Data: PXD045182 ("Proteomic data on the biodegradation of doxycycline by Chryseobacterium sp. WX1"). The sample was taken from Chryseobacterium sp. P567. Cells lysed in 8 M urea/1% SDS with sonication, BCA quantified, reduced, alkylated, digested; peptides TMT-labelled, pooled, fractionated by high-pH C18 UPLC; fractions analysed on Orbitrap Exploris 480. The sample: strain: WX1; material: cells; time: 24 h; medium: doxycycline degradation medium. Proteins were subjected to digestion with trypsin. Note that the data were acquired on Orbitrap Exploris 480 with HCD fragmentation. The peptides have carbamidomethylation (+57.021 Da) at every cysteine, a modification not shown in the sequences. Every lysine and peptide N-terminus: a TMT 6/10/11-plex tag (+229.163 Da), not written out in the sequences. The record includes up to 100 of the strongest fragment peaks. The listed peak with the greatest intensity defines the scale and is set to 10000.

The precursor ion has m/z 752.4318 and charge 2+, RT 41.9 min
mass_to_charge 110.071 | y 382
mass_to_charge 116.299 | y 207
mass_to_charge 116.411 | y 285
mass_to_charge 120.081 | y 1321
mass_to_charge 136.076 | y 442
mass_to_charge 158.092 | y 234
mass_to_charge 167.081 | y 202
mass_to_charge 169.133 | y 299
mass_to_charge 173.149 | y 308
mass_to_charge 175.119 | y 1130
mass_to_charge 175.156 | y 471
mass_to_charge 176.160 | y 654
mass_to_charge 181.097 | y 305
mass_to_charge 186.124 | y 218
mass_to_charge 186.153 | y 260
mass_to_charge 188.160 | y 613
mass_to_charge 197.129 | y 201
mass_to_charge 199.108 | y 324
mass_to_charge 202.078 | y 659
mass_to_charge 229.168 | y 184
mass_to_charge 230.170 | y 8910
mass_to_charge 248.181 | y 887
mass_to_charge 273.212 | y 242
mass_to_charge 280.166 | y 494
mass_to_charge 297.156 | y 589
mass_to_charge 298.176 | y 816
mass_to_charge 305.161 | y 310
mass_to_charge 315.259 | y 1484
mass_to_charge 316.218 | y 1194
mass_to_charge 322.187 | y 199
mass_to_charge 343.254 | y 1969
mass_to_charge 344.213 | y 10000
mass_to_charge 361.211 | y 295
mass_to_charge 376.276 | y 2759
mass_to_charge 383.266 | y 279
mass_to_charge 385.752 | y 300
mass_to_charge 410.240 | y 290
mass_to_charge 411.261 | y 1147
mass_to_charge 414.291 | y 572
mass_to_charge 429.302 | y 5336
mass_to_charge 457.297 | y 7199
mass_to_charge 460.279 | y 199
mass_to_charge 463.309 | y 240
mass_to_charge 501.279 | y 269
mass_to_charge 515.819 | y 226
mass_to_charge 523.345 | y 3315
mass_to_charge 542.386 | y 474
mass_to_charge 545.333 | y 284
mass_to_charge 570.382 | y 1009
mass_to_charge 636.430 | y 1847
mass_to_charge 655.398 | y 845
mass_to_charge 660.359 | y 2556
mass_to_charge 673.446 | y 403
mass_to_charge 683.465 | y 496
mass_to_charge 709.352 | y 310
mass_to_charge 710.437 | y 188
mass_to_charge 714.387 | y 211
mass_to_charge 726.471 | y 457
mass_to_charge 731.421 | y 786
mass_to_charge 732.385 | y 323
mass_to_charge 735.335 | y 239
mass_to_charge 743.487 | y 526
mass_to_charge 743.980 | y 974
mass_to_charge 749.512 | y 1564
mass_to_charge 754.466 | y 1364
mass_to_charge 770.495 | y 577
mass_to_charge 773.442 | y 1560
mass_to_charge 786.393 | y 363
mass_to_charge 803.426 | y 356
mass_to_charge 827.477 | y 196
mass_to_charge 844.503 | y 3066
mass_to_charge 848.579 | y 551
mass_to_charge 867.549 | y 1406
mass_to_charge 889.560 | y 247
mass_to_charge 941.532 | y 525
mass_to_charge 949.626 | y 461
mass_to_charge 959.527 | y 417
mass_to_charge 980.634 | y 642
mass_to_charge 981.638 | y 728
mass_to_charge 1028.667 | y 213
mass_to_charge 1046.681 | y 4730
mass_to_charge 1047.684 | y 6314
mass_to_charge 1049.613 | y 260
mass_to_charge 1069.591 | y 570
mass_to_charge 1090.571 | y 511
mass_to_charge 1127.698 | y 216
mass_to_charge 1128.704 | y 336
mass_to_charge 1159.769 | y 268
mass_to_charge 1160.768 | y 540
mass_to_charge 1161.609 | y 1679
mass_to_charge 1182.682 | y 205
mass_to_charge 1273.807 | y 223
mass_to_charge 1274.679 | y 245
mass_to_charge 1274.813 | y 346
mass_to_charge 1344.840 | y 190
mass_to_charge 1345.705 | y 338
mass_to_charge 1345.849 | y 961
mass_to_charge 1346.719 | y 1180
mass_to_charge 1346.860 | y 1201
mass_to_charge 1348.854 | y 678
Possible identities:
1. IAMDLPAQLFR (prob. 50%)
2. IAMDLPAQIFR (prob. 50%)
The I/L forms fit the peaks equally well.
Precursor neutral mass: 1502.849 Da
Peak assignments (top candidate): imm. F 120.081 | y1-NH3 158.092 | y1 175.119 | tag ion 230.170 | y2-NH3 305.161 | a1 315.259 | y2 322.187 | b1 343.254 | b2 414.291 | b3 545.333 | b4 660.359 | y6-NH3 714.387 | y6 731.421 | b5 773.442 | y7-NH3 827.477 | y7 844.503 | b7 941.532 | y8 959.527 | b8 1069.591 | y9 1090.571 | y10 1161.609 | b9 1182.682